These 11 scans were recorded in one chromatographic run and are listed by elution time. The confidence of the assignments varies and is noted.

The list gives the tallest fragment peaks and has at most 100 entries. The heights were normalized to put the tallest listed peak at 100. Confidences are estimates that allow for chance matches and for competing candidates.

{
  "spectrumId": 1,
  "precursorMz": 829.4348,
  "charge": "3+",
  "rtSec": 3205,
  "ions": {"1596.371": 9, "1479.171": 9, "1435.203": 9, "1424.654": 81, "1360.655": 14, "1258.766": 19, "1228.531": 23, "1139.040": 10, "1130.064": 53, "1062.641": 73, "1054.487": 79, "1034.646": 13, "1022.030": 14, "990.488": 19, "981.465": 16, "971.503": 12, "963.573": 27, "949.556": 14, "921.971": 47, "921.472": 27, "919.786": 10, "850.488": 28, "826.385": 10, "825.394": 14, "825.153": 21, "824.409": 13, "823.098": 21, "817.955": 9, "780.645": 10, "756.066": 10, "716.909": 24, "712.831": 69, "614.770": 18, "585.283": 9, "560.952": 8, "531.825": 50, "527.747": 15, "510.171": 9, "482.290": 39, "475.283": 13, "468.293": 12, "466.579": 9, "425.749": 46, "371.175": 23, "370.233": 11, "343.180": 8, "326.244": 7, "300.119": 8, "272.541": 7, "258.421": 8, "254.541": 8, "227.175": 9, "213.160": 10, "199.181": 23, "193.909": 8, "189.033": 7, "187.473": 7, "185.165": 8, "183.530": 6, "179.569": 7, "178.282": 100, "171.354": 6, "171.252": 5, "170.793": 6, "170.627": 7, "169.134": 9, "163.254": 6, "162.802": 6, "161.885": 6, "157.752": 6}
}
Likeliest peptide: IGIRPGQQIVPVC[+71.0371]PFTTM[+15.9949]ANEK
Reliability: possible
Identified fragments: 1424.654 y12, 1054.487 y9, 1062.641 b10, 712.831 y12++, 531.825 b10++, 425.749 b8++, 482.290 b9++, 850.488 b8, 963.573 b9, 716.909 b13++, 1228.531 y10, 371.175 internal PVC[+71.0371], 1258.766 b12, 990.488 y9-CH4SO, 614.770 y10++, 527.747 y9++, 1360.655 y12-CH4SO, 1034.646 a10, 213.160 internal IV, 185.165 internal IV-CO

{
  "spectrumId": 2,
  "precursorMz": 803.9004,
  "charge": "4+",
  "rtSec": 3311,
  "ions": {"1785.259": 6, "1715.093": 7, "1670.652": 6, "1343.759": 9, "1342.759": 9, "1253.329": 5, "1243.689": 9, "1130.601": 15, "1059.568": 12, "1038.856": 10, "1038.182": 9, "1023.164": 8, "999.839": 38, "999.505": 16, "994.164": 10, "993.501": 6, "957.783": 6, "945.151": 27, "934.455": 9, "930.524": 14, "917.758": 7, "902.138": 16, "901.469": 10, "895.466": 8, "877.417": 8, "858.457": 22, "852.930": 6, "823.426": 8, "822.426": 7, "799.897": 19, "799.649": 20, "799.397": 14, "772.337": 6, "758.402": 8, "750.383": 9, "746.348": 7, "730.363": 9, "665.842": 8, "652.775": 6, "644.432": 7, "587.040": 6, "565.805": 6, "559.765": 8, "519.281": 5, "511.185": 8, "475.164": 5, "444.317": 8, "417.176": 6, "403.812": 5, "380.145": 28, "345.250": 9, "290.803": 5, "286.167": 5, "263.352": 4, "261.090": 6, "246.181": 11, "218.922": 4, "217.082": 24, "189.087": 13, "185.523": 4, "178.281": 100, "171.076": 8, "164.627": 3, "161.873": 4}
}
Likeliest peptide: TDYMEPVTHTESGTAHIVLAEGDNSIVVVK
Reliability: probable
Formula: C139H222N36O49S | Mass error: +0.6 ppm | Protein match: Ribokinase (rbsK, P36945)
Identified fragments: 999.839 y28+++ M+1, 380.145 b3, 945.151 y27+++, 217.082 b2, 858.457 y25+++, 799.649 precursor-NH3++++, 799.897 precursor-NH3++++ M+1, 999.505 y28+++, 1130.601 y11, 799.397 precursor-H2O++++, 930.524 y9, 189.087 a2, 1059.568 y10, 246.181 y2, 901.469 y26+++, 345.250 y3, 1243.689 y12, 1343.759 y13 M+1, 1342.759 y13, 444.317 y4, 511.185 b4, 644.432 y6, 652.775 b11++, 565.805 y11++

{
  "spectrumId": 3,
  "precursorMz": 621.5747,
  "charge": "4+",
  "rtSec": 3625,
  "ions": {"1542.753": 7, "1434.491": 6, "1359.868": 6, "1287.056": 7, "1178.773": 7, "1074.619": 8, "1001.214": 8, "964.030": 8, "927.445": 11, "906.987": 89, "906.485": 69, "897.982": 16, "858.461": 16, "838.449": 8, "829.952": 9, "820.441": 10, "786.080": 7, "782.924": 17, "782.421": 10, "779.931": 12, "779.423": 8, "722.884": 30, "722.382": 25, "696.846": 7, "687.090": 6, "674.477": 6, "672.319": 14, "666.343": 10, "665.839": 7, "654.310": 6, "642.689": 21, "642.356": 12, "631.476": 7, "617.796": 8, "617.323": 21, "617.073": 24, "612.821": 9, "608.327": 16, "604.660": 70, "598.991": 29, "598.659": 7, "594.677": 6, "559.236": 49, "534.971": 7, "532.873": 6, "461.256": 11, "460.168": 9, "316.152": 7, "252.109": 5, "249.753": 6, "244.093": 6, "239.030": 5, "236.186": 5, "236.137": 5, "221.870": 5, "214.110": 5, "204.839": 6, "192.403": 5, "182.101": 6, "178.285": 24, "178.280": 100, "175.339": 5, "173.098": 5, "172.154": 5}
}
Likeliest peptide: no reliable match

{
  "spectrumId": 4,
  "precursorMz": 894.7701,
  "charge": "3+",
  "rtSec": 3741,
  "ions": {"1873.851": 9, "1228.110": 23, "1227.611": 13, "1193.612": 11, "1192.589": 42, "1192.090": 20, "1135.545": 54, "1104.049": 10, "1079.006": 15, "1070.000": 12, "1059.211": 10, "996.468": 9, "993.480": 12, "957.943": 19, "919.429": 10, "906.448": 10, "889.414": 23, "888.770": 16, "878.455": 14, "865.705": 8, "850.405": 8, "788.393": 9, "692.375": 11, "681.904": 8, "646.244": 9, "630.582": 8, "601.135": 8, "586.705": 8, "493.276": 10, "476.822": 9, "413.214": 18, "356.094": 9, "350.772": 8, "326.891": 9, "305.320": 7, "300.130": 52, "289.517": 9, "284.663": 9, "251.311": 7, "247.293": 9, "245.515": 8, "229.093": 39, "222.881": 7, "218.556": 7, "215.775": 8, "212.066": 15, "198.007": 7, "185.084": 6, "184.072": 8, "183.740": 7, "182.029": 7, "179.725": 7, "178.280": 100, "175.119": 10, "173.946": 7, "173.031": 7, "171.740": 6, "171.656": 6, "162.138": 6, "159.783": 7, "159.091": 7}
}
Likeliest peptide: NNAILELHPGAGGTESQDWGSM(+15.99)LLR
Reliability: probable
Formula: C114H180N34O39S | Mass error: +0.6 ppm | Protein match: Peptide chain release factor 2 (prfB, P28367)
Identified fragments: 1135.545 y21++, 300.130 b3, 1192.589 y22++ M+1, 229.093 b2, 1228.110 y23++ M+1, 889.414 y17++, 1192.090 y22++, 957.943 y18++, 413.214 b4, 888.770 precursor-H2O+++, 1079.006 y20++, 212.066 b2-NH3, 878.455 y7, 1227.611 y23++, 993.480 y8, 1070.000 y20-H2O++, 692.375 y6, 493.276 internal LELH, 175.119 y1, 159.091 imm(W)

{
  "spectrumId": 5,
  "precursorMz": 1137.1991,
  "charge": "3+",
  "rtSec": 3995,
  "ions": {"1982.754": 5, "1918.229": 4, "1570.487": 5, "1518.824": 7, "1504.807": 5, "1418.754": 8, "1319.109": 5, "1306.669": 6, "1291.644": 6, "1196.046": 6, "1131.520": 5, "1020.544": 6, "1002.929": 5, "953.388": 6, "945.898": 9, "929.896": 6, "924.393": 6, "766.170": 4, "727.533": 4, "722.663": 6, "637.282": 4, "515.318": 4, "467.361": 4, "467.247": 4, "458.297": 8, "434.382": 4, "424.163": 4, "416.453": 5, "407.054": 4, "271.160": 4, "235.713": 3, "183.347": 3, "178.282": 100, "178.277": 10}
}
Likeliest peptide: unknown

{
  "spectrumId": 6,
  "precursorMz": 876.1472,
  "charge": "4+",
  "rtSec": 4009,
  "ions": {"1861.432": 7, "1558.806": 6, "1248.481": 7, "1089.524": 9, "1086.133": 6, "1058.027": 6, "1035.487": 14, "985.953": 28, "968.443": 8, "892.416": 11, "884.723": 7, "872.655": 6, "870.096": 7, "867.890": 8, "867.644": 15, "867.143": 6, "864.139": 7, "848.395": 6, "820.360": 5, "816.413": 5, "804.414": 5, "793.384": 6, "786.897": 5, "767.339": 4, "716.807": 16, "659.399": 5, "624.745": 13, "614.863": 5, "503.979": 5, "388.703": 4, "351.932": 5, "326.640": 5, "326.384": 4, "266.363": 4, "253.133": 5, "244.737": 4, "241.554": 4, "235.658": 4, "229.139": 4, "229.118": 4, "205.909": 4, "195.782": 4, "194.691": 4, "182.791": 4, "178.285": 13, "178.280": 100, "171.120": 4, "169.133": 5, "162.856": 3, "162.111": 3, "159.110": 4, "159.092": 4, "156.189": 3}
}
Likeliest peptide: SADTHMDFDLDLAVSTSNENPVYYAQYAHAR
Reliability: possible
Identified fragments: 985.953 y17++, 716.807 b13++, 1035.487 y18++, 624.745 b11++, 1248.481 b11, 1086.133 b29+++, 848.395 y14++, 816.413 y7

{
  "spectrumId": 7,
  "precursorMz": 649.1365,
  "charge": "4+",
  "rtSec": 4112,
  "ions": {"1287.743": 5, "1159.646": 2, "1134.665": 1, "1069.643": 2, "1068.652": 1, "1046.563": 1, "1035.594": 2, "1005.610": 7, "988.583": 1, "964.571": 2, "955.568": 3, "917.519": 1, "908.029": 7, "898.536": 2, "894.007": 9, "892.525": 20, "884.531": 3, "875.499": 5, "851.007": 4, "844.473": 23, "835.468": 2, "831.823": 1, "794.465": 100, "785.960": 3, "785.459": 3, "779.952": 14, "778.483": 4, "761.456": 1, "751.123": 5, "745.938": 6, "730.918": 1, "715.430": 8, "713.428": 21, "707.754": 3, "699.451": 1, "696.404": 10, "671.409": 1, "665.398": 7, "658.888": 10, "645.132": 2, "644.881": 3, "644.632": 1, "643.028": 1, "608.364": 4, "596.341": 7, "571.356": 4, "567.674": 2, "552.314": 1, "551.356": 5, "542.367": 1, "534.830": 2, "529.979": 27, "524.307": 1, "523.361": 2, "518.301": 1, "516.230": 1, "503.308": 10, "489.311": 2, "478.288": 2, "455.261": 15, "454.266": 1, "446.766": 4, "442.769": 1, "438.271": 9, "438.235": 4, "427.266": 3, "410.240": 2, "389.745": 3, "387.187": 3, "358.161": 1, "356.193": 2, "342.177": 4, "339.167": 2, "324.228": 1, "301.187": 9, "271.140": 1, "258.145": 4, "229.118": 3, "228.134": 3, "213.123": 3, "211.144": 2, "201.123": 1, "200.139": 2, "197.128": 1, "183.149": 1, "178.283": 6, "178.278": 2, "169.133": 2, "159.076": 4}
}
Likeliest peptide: no confident match

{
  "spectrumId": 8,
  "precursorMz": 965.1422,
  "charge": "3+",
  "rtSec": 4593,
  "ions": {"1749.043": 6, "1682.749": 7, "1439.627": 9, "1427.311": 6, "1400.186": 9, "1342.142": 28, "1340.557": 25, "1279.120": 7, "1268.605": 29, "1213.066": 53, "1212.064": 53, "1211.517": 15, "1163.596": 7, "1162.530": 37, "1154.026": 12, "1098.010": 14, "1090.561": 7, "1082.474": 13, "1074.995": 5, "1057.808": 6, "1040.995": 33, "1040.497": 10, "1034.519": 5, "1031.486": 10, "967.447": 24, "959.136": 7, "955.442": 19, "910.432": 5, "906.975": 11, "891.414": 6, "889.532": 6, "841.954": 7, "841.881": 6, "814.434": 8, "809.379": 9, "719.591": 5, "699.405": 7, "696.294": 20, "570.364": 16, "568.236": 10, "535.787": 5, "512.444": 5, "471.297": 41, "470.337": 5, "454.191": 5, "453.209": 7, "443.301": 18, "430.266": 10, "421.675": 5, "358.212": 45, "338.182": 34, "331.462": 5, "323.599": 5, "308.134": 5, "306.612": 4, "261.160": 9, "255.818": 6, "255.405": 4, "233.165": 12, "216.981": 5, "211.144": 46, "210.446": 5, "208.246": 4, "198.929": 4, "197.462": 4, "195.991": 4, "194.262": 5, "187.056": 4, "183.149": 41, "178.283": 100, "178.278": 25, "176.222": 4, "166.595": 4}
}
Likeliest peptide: PLFIVENGLGAVDKVEEDGTIQDDYR isolated at M+1
Reliability: probable
Formula: C127H198N32O45
Identified fragments: 211.144 b2, 358.212 b3, 471.297 b4, 183.149 a2, 338.182 y2, 1040.995 y19++ M+1, 1340.557 y11, 967.447 y8, 696.294 y5, 955.442 y17++, 443.301 a4, 570.364 b5, 1211.517 y10, 1082.474 y9, 233.165 internal LF-CO, 568.236 y4, 1031.486 y19-H2O++, 1040.497 y19++, 261.160 internal LF, 809.379 y6, 1439.627 y12, 1090.561 b21-NH3++, 453.209 y3, 699.405 b6, 959.136 precursor-NH3+++, 1682.749 y14, 841.881 y14++, 891.414 y15++, 910.432 y7

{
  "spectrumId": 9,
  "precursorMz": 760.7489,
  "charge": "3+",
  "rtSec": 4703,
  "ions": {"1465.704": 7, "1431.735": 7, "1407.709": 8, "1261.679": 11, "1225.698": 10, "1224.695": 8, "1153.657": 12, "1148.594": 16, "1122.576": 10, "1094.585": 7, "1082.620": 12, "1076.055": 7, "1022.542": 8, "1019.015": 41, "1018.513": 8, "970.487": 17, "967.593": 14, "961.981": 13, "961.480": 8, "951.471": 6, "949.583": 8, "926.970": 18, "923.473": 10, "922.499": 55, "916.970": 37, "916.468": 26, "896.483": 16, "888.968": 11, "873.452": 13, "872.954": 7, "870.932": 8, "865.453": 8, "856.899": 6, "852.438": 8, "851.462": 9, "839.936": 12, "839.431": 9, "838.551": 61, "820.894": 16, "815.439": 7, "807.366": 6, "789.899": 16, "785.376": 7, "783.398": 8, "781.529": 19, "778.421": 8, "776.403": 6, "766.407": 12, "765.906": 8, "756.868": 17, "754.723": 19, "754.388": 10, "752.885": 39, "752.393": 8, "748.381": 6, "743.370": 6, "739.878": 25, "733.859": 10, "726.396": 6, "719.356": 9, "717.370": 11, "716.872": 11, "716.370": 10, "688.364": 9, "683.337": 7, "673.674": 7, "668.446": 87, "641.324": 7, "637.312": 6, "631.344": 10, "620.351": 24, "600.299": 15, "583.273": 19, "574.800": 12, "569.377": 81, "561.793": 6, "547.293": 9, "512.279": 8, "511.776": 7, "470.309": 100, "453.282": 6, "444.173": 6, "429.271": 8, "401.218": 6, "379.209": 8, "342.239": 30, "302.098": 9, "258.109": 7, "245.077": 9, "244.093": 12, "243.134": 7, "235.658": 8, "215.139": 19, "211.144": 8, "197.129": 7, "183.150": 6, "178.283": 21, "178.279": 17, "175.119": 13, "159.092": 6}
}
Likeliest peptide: no peptide assigned

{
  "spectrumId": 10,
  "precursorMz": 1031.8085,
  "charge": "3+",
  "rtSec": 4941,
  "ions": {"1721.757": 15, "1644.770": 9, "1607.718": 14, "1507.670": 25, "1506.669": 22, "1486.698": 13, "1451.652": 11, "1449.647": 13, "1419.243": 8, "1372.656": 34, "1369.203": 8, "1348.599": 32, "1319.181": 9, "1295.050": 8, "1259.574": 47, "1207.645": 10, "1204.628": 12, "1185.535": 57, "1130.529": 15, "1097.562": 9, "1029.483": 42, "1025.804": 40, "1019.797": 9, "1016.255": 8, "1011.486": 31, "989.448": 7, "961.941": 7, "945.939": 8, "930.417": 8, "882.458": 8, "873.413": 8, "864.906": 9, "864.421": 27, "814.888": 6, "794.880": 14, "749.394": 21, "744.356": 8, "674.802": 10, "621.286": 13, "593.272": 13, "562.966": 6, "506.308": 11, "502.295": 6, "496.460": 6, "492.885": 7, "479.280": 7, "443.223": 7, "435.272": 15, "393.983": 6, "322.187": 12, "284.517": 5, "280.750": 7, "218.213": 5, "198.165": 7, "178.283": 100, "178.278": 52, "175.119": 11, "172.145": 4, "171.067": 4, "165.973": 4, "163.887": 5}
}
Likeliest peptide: DASEEERLVTEINTGTYC[+71.0371]FDNEALFR
Reliability: probable
Protein match: Bifunctional protein GlmU (glmU, P14192)
Identified fragments: 1185.535 y9, 1259.574 b11, 1029.483 b9, 1025.804 precursor-H2O+++, 1372.656 b12, 1348.599 y10, 1011.486 y8, 864.421 y7, 1507.670 y12 M+1, 1506.669 y12, 749.394 y6, 1721.757 y14, 435.272 y3, 1130.529 b10, 1607.718 y13, 621.286 b11-H2O++, 1449.647 y11, 1486.698 b13, 593.272 y9++, 322.187 y2, 1451.652 b25-NH3++, 175.119 y1, 506.308 y4, 674.802 y10++, 1644.770 b15, 864.906 b16-NH3++, 930.417 b8, 945.939 b17-H2O++, 873.413 b16++

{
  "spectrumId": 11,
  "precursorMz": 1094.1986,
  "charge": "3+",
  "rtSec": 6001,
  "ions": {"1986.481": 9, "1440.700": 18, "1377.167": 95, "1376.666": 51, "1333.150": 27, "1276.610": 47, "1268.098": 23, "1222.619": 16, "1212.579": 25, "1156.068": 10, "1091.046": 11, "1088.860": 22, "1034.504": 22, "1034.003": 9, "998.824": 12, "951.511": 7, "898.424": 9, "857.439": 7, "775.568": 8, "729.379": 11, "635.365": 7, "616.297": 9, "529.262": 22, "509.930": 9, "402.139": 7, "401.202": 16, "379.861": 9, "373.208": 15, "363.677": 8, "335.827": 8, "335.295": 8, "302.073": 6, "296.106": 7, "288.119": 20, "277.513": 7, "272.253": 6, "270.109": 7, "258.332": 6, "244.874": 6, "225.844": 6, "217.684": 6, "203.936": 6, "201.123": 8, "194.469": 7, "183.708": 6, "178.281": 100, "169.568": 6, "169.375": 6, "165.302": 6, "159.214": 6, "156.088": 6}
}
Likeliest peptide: ATDLQSIQDEISALTDEIDGISNRTEFNGK
Reliability: probable
Formula: C137H222N38O55 | Mass error: -0.1 ppm | Protein match: Flagellin (hag, P02968)
Identified fragments: 1377.167 y25++ M+1, 1376.666 y25++, 1276.610 y23++, 1333.150 y24++, 1212.579 y22++, 1268.098 y23-NH3++, 1034.504 y9-H2O, 529.262 b5, 288.119 b3, 1440.700 y26++, 401.202 b4, 1222.619 y11, 373.208 a4, 729.379 b7, 898.424 y16++, 616.297 b6, 1034.003 y19++, 201.123 internal SI, 857.439 b8, 270.109 b3-H2O

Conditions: The sample was obtained from Bacillus subtilis subsp. subtilis str. 168. Cells crosslinked in suspension with DSSO, lysed; soluble proteome fractionated by protein SEC into pools; tryptic digestion; crosslinked peptides enriched by SCX and separated by peptide SEC; Orbitrap Fusion Lumos or Q Exactive HF LC-MS/MS. Sample details: strain: 168; material: cells, soluble proteome; treatment: in-cell crosslinking with DSSO; extract: crosslinked peptides enriched by cation exchange and size exclusion chromatography. Proteins were cut into peptides with trypsin. MS/MS acquired on Orbitrap Fusion Lumos.